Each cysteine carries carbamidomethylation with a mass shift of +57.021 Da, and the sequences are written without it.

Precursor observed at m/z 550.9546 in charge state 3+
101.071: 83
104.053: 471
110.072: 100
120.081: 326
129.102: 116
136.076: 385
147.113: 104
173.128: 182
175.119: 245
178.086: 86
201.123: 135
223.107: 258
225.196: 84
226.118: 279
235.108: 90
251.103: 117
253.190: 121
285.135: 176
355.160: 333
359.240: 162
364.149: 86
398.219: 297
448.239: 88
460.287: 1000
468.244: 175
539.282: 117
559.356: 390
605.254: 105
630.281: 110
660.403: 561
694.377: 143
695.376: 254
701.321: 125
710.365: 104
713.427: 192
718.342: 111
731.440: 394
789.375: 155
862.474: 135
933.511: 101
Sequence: YSPQEIAMATVTALR
Match probability: 99%
Modifications: none
Theoretical neutral mass: 1649.8447 Da
Precursor mass error: -1.6 ppm
Share of listed intensity explained: 72%
Backbone bonds with an ion: 10 of 14
Organism: Danio rerio
Precursor neutral mass: 1649.842 Da
Residues whose order the peaks leave open: Y1-S2, P3-E5, A13-L14
Labelled peaks:
101.071: 83 (immonium Q)
104.053: 471 (immonium M)
110.072: 100 (unassigned)
120.081: 326 (unassigned)
129.102: 116 (unassigned)
136.076: 385 (immonium Y)
147.113: 104 (unassigned)
173.128: 182 (TV-CO internal)
175.119: 245 (y1)
178.086: 86 (unassigned)
201.123: 135 (TV internal)
223.107: 258 (a2)
225.196: 84 (unassigned)
226.118: 279 (PQ internal)
235.108: 90 (unassigned)
251.103: 117 (b2)
253.190: 121 (unassigned)
285.135: 176 (unassigned)
355.160: 333 (PQE internal)
359.240: 162 (y3)
364.149: 86 (unassigned)
398.219: 297 (unassigned)
448.239: 88 (unassigned)
460.287: 1000 (y4)
468.244: 175 (PQEI internal)
539.282: 117 (PQEIA internal)
559.356: 390 (y5)
605.254: 105 (b5)
630.281: 110 (unassigned)
660.403: 561 (y6)
694.377: 143 (unassigned)
695.376: 254 (unassigned)
701.321: 125 (unassigned)
710.365: 104 (unassigned)
713.427: 192 (y7-H2O)
718.342: 111 (b6)
731.440: 394 (y7)
789.375: 155 (b7)
862.474: 135 (y8)
933.511: 101 (y9)

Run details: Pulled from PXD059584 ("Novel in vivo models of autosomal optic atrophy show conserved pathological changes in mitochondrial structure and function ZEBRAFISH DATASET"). The biological source of the sample is Danio rerio. Sample conditions: material: larval heads. Enzyme: trypsin. The peptides were measured on Q Exactive. These are deconvoluted peaks, so an ion of higher charge, the precursor included, can appear at its 1+ m/z.